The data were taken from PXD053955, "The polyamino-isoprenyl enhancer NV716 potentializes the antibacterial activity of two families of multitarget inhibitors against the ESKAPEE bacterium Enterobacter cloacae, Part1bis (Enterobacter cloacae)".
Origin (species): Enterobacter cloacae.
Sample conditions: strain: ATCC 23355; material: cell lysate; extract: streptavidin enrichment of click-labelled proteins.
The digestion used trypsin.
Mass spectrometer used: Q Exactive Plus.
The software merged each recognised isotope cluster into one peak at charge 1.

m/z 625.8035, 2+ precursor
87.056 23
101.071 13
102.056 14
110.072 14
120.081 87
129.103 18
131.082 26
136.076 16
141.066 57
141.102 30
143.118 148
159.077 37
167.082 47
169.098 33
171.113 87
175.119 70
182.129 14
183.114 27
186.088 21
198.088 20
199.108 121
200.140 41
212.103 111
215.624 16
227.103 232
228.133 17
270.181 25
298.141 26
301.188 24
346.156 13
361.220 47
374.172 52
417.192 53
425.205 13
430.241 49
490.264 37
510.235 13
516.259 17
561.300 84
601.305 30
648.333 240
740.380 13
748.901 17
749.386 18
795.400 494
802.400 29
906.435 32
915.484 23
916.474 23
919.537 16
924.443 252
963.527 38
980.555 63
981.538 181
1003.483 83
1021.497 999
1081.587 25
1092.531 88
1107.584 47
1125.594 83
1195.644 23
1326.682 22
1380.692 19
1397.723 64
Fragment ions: y1 +R 175.119 | y3 +SV 361.220 | y4 +E 490.264 | y5 +A 561.300 | y6 +S 648.333 | y7 +F 795.400 | y8 +E 924.443 | y9 +P 1021.497 | y10 +A 1092.531 | b2 +AS 159.077 | y8-H2O 906.435 | y9-H2O 1003.483 | b2-H2O 141.066 | b3-H2O 212.103 | a2 131.082 | internal AP-CO 141.102 | internal AP 169.098 | internal PE-CO 199.108 | internal PE 227.103 | internal APE 298.141 | internal PEF 374.172 | imm E 102.056 | imm F 120.081
First choice: ASAPEFSAESVR - 99%
Modified residues: none
Molecular formula: C53H83N15O20
Bonds covered: 9 of 11
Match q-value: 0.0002
From protein: Acetolactate synthase (ilvB, A0A7H8UBA7)
Taxon: Enterobacter cloacae
Measured neutral mass: 1249.592 Da
Residues whose order the peaks leave open: A1-S2, S10-V11